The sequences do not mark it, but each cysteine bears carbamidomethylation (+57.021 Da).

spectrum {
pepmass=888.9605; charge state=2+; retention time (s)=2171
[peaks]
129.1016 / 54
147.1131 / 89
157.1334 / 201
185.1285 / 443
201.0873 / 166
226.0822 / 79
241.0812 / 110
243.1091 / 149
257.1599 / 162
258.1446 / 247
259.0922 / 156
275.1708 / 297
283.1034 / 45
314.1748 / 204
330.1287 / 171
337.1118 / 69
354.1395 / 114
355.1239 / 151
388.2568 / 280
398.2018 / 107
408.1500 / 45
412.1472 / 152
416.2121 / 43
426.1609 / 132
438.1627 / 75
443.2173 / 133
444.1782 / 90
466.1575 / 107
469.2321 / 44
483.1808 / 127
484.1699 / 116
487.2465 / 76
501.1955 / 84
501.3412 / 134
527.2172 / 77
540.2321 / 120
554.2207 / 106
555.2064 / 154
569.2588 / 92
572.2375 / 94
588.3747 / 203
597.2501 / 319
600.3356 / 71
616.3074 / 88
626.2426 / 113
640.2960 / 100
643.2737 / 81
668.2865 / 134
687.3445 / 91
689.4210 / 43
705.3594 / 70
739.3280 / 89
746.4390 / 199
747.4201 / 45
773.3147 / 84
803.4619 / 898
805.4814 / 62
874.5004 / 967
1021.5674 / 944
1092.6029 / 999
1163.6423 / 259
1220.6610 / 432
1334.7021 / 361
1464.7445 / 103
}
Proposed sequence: IAEENGAAFAGGTSLIQK
Probability correct: 99%
Mods: none; Calculated mass: 1775.9054 Da; Intensity explained: 74%; Backbone bonds with an ion: 16 of 17; Source protein: Large ribosomal subunit protein uL1m (MRPL1, Q9BYD6); Residues: 169-186; Organism: Homo sapiens
Fragment annotation: 129.1016 = y(1)-H2O, 147.1131 = y(1), 157.1334 = a(2), 185.1285 = b(2), 201.0873 = int AE, 241.0812 = int EE-H2O, 243.1091 = int NGA, 257.1599 = y(2)-H2O, 258.1446 = y(2)-NH3, 259.0922 = int EE, 275.1708 = y(2), 314.1748 = b(3), 330.1287 = int AEE, 388.2568 = y(3), 443.2173 = b(4), 501.3412 = y(4), 540.2321 = b(5)-NH3, 588.3747 = y(5), 597.2501 = b(6)-NH3, 668.2865 = b(7)-NH3, 689.4210 = y(6), 739.3280 = b(8)-NH3, 746.4390 = y(7), 803.4619 = y(8), 874.5004 = y(9), 1021.5674 = y(10), 1092.6029 = y(11), 1163.6423 = y(12), 1220.6610 = y(13), 1334.7021 = y(14)

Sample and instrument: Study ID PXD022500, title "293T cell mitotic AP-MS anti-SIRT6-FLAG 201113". The sample analysed here came from Homo sapiens. Sample details: strain: HEK293T; material: cells; treatment: paclitaxel (mitotic arrest); time: mitosis; medium: DMEM with 10% fetal bovine serum; extract: anti-FLAG immunoprecipitation, in-gel digest. Digestion: trypsin. Mass spectrometer Q Exactive HF, fragmentation HCD.